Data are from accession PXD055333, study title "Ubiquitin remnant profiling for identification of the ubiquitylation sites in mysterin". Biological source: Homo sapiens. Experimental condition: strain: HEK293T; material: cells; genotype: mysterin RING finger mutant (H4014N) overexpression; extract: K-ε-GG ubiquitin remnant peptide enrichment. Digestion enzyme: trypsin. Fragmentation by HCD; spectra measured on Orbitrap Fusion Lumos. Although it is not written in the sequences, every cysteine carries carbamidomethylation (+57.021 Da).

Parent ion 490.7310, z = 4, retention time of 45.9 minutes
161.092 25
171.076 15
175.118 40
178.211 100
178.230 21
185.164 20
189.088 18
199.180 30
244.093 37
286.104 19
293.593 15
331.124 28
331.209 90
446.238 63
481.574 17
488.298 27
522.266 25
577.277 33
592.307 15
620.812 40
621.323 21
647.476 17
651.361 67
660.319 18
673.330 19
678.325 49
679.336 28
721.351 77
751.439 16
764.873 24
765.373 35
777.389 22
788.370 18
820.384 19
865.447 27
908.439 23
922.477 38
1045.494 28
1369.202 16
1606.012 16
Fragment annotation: 161.092 (a_2), 171.076 (b_2-H2O), 175.118 (y_1), 189.088 (b_2), 244.093 (int. DQ), 286.104 (b_3-H2O), 331.124 (int. SDQ), 331.209 (y_3), 446.238 (y_4), 577.277 (y_5), 660.319 (y_6-H2O), 678.325 (y_6), 721.351 (y_12++), 764.873 (y_13++), 765.373 (y_13++ isotope), 777.389 (y_7), 820.384 (y_14-NH3++), 908.439 (y_8), 1045.494 (y_9)
Interpretation: TSDQSPGK(gg)HMVTMDGVR
Est. probability: 99%
Chemical formula: C78H130N26O29S2 | Mass error: +0.5 ppm | Share of listed intensity explained: 53% | Cleavages seen: 11 of 16 | Source protein: E3 ubiquitin-protein ligase RNF213 (RNF213, Q63HN8) | Location: 2269-2285 | Protein's organism: Homo sapiens